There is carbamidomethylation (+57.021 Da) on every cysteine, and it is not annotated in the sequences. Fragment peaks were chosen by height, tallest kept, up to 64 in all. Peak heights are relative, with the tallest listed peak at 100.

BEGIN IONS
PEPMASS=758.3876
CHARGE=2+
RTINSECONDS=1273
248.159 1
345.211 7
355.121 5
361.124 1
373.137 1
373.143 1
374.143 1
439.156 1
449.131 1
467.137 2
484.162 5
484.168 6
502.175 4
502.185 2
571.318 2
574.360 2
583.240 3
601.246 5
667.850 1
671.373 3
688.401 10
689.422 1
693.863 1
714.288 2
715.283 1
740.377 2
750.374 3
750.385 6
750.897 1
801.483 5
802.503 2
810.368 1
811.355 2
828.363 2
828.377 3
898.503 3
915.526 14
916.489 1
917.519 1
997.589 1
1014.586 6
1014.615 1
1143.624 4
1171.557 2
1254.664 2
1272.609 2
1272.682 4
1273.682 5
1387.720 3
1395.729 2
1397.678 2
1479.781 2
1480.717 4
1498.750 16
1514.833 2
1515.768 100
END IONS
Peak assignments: 248.16 is y2, 345.21 is y3, 355.12 is b3-H2O, 373.14 is b3, 484.17 is b4-H2O, 502.18 is b4, 574.36 is y5, 583.24 is b5-H2O, 601.25 is b5, 671.37 is y6-NH3, 688.40 is y6, 693.86 is y12++, 715.28 is b6, 801.48 is y7, 810.37 is b7-H2O, 811.36 is b7-NH3, 828.38 is b7, 898.50 is y8-NH3, 915.53 is y8, 1014.59 is y9, 1143.62 is y10, 1171.56 is b10, 1254.66 is y11-H2O, 1272.68 is y11, 1273.68 is y11 M+1, 1515.77 is precursor
Best candidate: ENEEVNINTKPTK [99%]
Molecular formula: C63H106N18O25
Monoisotopic mass: 1514.7577 Da
Error: +2.0 ppm
Intensity explained: 72%
Cleavages seen: 10 of 12
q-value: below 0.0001
Precursor neutral mass: 1514.761 Da
Order taken from the database: T9-K10, T12-K13

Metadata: The material is from Chryseobacterium nematophagum. The study asks how Rhs toxin complexes (RtnA, RtnB, RtnC) of Chryseobacterium nematophagum are secreted and whether secretion depends on the type IX secretion system. Culture supernatant proteins (secretomes) from wild type and a T9SS mutant were compared by label-free proteomics, three replicates each. Sample conditions: material: culture supernatant (secreted proteins); genotype: wild type; time: overnight culture; extract: TCA precipitation. Proteolysis: trypsin. These spectra were measured on timsTOF HT.